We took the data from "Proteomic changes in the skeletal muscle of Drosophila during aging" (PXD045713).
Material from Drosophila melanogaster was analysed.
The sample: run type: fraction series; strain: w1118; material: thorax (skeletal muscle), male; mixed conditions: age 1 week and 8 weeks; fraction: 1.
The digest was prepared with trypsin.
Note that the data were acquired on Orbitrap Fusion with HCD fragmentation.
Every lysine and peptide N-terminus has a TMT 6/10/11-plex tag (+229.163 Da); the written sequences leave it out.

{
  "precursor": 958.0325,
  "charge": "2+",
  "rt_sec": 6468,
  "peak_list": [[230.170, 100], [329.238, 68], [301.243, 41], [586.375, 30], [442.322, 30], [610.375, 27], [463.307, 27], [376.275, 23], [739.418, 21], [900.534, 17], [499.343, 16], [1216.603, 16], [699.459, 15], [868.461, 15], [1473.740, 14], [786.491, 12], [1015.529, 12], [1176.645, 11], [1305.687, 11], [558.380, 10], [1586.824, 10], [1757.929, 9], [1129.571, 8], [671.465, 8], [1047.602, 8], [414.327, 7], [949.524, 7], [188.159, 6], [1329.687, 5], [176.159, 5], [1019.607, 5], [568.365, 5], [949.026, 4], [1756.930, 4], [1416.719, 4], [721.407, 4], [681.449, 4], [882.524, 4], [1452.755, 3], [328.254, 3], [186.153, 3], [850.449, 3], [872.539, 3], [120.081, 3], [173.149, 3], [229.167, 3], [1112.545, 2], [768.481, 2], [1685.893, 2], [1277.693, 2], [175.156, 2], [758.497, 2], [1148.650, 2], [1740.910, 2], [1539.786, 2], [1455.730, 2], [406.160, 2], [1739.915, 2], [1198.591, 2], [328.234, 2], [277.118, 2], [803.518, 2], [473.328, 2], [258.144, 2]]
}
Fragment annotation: 230.170 (cleaved tag) | 329.238 (b1+) | 301.243 (a1+) | 586.375 (b4+) | 442.322 (b2+) | 610.375 (y3+) | 463.307 (y2+) | 376.275 (y1+) | 739.418 (y4+) | 900.534 (b7+) | 499.343 (b3+) | 1216.603 (y8+) | 699.459 (b5+) | 868.461 (y5+) | 1473.740 (y11+) | 786.491 (b6+) | 1015.529 (y6+) | 1176.645 (b9+) | 1305.687 (b10+) | 558.380 (a4+) | 1586.824 (y12+) | 1129.571 (y7+) | 671.465 (a5+) | 1047.602 (b8+) | 414.327 (a2+) | 949.524 (p-NH3++) | 1329.687 (y9+) | 1019.607 (a8+) | 568.365 (b4-H2O+) | 949.026 (p-H2O++) | 1416.719 (y10+) | 721.407 (y4-H2O+) | 681.449 (b5-H2O+) | 882.524 (b7-H2O+) | 1452.755 (b11+) | 850.449 (y5-H2O+) | 872.539 (a7+) | 120.081 (immonium F) | 1112.545 (y7-NH3+) | 768.481 (b6-H2O+) | 1277.693 (a10+) | 758.497 (a6+) | 1148.650 (a9+) | 1539.786 (b12+) | 1455.730 (y11-H2O+) | 406.160 (internal FEE) | 1198.591 (y8-H2O+) | 277.118 (internal FE) | 258.144 (internal IGS)
Matches: {"VIGSLSNFEEFSK": 0.99}
Modifications: only the fixed ones
Formula: C82[13C]8H141N17[15N]2O26
Theoretical neutral mass: 1914.0504 Da
Explained intensity: 93%
Cleavages seen: 12 of 12
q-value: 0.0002
Observed mass: 1914.050 Da
Residues the ladder does not order: none